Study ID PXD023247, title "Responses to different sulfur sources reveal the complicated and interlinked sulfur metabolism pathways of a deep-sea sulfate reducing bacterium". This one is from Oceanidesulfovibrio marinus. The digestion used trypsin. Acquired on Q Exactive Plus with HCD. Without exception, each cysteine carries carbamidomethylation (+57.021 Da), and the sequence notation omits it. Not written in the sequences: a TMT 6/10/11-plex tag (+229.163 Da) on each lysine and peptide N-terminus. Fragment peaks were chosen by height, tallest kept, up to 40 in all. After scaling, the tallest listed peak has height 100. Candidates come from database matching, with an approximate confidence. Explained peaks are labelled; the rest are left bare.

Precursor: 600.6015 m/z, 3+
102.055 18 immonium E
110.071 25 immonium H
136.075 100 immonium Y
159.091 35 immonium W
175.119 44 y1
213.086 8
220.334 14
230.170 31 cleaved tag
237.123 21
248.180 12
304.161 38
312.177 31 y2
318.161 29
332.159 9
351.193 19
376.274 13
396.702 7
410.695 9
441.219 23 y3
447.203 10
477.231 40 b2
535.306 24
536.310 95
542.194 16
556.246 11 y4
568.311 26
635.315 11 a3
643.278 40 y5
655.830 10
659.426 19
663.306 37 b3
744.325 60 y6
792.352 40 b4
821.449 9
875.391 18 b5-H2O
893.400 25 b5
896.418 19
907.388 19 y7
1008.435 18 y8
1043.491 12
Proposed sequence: SCWETYTSDEHR (0.99)
PTMs: only the fixed ones
Chemical formula: C73[13C]4H111N20[15N]O27S
Monoisotopic mass: 1798.7784 Da
Precursor mass error: +2.4 ppm
Explained intensity: 60%
Bonds covered: 10 of 11
Precursor neutral mass: 1798.783 Da
Residues the ladder does not order: S1-C2